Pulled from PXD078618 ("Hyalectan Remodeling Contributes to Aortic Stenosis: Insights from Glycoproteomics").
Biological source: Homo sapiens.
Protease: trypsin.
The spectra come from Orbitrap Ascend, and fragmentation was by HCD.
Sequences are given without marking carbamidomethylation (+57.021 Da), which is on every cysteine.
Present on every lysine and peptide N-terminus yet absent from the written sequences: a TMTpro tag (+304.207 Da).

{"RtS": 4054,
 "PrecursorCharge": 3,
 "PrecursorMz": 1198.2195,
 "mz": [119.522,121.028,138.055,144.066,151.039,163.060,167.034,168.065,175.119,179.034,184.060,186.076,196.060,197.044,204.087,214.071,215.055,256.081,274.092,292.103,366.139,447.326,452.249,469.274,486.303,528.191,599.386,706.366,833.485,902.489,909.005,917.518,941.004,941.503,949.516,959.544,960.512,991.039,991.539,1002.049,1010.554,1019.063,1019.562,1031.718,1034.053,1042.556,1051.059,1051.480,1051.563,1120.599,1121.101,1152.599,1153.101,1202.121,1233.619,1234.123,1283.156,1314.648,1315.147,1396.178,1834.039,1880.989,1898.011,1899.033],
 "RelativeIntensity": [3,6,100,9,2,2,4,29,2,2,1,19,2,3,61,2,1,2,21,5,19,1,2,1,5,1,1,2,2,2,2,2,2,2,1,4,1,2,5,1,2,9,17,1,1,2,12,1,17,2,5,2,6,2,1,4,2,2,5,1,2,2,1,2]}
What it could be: {"M(+15.99)IENGSLSFLPTLR carrying about 1695 Da of N-glycan of unsettled composition": "90%"}
Measured neutral mass: 3591.637 Da
Peak assignments: 138.055 (HexNAc fragment oxonium); 144.066 (HexNAc fragment oxonium); 168.065 (HexNAc-2H2O oxonium); 175.119 (y1); 186.076 (HexNAc-H2O oxonium); 204.087 (HexNAc oxonium); 274.092 (NeuAc-H2O oxonium); 292.103 (NeuAc oxonium); 366.139 (HexHexNAc oxonium); 452.249 (b1); 469.274 (y4-NH3); 486.303 (y4); 528.191 (Hex2HexNAc oxonium); 599.386 (y5); 833.485 (y7); 949.516 (Y0 2+); 1051.059 (Y1 2+); 1051.563 (Y1 2+ iso1); 1152.599 (b8); 1233.619 (Y3 2+); 1314.648 (Y4 2+); 1315.147 (Y4 2+ iso1)